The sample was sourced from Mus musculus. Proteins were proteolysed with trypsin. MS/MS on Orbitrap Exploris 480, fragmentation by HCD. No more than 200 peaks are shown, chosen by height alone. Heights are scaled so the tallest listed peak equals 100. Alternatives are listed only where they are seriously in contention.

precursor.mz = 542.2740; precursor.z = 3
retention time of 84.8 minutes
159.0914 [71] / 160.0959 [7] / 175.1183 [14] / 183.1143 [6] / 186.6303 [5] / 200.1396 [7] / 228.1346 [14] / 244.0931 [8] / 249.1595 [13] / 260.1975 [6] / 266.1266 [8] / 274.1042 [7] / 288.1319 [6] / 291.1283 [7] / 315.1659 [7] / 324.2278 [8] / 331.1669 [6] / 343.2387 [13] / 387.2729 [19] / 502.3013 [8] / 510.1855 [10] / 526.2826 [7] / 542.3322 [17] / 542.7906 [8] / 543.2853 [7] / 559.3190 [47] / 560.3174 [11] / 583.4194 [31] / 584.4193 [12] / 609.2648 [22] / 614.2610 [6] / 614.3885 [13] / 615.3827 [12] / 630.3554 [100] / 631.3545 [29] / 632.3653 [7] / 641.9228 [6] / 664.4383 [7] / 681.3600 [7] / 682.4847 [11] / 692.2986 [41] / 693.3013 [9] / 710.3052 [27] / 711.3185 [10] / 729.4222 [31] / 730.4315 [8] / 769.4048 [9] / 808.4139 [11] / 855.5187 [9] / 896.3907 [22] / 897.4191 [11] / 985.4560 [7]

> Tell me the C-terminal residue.
Arginine, written R.

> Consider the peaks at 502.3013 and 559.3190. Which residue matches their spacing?
Taking the difference yields 57.0177, in agreement with glycine (G), residue mass 57.0215.

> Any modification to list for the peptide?
No modifications to list.

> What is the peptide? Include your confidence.
HQDEVTWVAGDVIR
Confidence: 0.99
Runners-up: n/a

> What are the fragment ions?
mz,ion
630.3554,y(6)
159.0914,imm. W
559.3190,y(5)
692.2986,b(6)-H2O
729.4222,y(7)
631.3545,y(6) 13C
710.3052,b(6)
609.2648,b(5)
896.3907,b(7)
387.2729,y(3)
228.1346,internal-VAG
175.1183,y(1)
560.3174,y(5) 13C
510.1855,b(4)
693.3013,b(6)-H2O 13C
730.4315,y(7) 13C
502.3013,y(4)
244.0931,internal-QD
266.1266,b(2)
160.0959,imm. W 13C
288.1319,internal-TW

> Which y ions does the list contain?
y1, y3, y4, y5, y6 and y7.

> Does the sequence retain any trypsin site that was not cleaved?
Zero.

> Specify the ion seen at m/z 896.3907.
m/z 896.3907 is identified as b(7), representing the first 7 residues (HQDEVTW), charge 1+.

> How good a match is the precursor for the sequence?
Calculation gives m/z 542.2741, hence an error of -0.2 ppm.